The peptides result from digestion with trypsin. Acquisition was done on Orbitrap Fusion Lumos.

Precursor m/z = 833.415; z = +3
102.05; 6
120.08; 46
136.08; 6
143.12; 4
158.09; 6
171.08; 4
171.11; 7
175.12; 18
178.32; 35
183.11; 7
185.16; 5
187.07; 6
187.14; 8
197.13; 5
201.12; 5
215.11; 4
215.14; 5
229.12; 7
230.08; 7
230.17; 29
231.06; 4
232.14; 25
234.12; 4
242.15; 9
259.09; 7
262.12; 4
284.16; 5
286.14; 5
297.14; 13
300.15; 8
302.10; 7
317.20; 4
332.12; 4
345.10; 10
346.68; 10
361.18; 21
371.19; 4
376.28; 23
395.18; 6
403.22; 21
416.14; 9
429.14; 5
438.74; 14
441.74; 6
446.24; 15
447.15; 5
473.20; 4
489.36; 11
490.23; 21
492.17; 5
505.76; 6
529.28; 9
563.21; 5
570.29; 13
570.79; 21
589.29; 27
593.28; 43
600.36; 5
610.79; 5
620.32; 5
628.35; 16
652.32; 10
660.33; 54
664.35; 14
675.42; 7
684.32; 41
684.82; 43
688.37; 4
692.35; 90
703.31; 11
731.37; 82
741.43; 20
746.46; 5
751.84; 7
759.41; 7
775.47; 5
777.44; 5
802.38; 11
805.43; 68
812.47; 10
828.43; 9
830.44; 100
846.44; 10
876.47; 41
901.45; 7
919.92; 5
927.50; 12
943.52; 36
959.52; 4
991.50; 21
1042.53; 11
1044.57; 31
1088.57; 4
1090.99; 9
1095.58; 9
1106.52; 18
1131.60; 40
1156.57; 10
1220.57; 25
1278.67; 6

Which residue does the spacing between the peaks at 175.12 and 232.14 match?
The gap is 57.02, which matches glycine (G), residue mass 57.02.

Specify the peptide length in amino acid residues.
21 residues long.

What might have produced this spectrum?
#1 [+229.1629]-SEM[+15.9949]VLADDNFSTIVAAVEEGR (99%)

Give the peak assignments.
y1+ (175.12), y2+ (232.14), y3+ (361.18), y4+ (490.23), y5+ (589.29), y6+ (660.33), y7+ (731.37), y8+ (830.44), y9+ (943.52), y10+ (1044.57), y11+ (1131.60), y12+ (1278.67), b1+ (317.20), b2+ (446.24), b3+ (593.28), b4+ (692.35), b5+ (805.43), b6+ (876.47), b7+ (991.50), b8+ (1106.52), b9+ (1220.57), y1-NH3+ (158.09), y2-NH3+ (215.11), y4-NH3+ (473.20), b3-CH4SO+ (529.28), b4-CH4SO+ (628.35), b5-CH4SO+ (741.43), b6-CH4SO+ (812.47), b7-CH4SO+ (927.50), b8-CH4SO+ (1042.53), b9-CH4SO+ (1156.57), a4+ (664.35), a5+ (777.44), int. VA-CO (143.12), int. VA (171.11), int. AD (187.07), int. TI-CO (187.14), int. TI-H2O (197.13), int. VE-CO (201.12), int. TI (215.14), int. VE (229.12), int. DN (230.08), int. DD (231.06), int. NF-CO (234.12), int. VAA (242.15), int. EE (259.09), int. NF (262.12), int. LAD (300.15), int. ADD (302.10), int. DDN (345.10), int. AAVE (371.19), int. ADDN (416.14), int. DDNF (492.17), imm. E (102.05), imm. F (120.08), cleaved tag (230.17)

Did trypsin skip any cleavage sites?
None.

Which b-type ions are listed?
b1, b2, b3, b4, b5, b6, b7, b8 and b9.